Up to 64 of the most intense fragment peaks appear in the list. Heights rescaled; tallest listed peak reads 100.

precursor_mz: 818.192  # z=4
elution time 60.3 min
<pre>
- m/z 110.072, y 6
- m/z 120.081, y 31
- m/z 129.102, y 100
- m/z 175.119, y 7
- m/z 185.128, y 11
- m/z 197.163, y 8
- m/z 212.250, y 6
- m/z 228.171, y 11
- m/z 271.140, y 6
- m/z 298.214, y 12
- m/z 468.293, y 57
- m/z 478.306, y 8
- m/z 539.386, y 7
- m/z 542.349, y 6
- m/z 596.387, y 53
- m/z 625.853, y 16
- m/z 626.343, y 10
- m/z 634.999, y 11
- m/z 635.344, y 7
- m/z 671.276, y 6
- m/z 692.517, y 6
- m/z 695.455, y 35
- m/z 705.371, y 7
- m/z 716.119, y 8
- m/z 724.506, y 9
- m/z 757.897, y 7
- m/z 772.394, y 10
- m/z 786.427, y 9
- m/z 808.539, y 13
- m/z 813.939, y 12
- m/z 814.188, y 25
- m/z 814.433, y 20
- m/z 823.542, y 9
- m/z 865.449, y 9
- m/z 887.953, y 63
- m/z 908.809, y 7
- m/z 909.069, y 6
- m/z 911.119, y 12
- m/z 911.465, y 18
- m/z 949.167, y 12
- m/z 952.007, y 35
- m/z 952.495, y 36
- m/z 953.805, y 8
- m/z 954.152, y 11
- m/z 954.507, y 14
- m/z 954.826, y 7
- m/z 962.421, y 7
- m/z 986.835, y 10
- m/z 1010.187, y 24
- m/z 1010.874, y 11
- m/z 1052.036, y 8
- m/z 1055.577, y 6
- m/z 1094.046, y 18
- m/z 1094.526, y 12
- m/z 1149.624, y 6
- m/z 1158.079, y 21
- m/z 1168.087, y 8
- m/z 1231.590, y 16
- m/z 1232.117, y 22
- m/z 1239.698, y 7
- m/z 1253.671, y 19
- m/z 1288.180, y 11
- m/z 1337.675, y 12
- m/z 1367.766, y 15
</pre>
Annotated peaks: 110.072 = imm. H | 120.081 = imm. F | 175.119 = y1 | 185.128 = internal IA | 228.171 = internal VK | 298.214 = internal IAI | 468.293 = y4 | 478.306 = y8++ | 539.386 = b5 | 596.387 = y5 | 625.853 = b11-H2O++ | 626.343 = b11-NH3++ | 634.999 = y16+++ | 695.455 = y6 | 757.897 = y26++++ | 772.394 = b20+++ | 808.539 = y7 | 813.939 = parent-NH3++++ | 814.188 = parent-NH3++++ M+1 | 814.433 = parent-NH3++++ M+2 | 865.449 = y22+++ | 887.953 = y15++ | 911.119 = y23+++ | 952.007 = y16++ | 954.507 = b17++ | 1010.187 = y26+++ | 1149.624 = b10-H2O | 1158.079 = b20++ | 1288.180 = b22++ | 1337.675 = b23++ | 1367.766 = b12
Proposed peptide: KIAILHENFTTVKPEDAYEDFIVKPPVR (prob. 90%)
Elemental formula: C152H237N37O43
Calculated monoisotopic mass: 3268.7496 Da
Source protein: Cytoplasmic dynein 1 light intermediate chain 2 (DYNC1LI2, O43237)
Residues: 319-346
Protein's organism: Homo sapiens
Neutral mass: 3268.739 Da

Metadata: Organism of origin: Homo sapiens. Digestion was done with trypsin. Precursor fragmentation: HCD.